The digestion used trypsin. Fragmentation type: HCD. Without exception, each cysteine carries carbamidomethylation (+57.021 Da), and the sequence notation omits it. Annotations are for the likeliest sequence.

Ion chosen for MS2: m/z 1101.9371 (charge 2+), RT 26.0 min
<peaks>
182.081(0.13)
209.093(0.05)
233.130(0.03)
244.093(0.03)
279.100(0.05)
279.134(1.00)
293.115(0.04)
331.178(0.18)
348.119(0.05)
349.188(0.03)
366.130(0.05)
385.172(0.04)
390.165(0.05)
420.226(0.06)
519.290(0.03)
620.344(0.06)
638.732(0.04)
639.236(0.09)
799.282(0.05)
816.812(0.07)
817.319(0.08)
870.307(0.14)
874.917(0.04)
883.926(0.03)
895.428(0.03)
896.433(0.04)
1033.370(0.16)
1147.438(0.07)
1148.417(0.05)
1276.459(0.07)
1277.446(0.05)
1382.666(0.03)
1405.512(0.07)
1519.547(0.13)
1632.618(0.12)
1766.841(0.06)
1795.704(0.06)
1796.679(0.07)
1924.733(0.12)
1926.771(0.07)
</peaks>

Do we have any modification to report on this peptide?
Negative.

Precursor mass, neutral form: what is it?
First m/z − 1.00728, then × 2: 2201.860 Da.

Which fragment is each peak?
182.081 (y1), 279.134 (y2), 639.236 (b5), 870.307 (b7), 1033.370 (b8), 1276.459 (b10), 638.732 (b10^2), 1405.512 (b11), 1519.547 (b12), 1632.618 (b13), 816.812 (b13^2), 1795.704 (b14), 1924.733 (b15), 390.165 (y3-H2O), 244.093 (internal-NE), 293.115 (internal-YE), 817.319 (b13^2+i)

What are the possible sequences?
HEDEQCAYNEENIYEPY
Probability: 99%
Other candidates: nothing close

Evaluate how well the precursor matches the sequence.
Against the calculated m/z of 1101.9315, the error is +5.1 ppm.

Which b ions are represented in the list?
b5, b7, b8, b10, b11, b12, b13, b14 and b15.

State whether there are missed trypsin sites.
None.

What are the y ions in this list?
y1 and y2.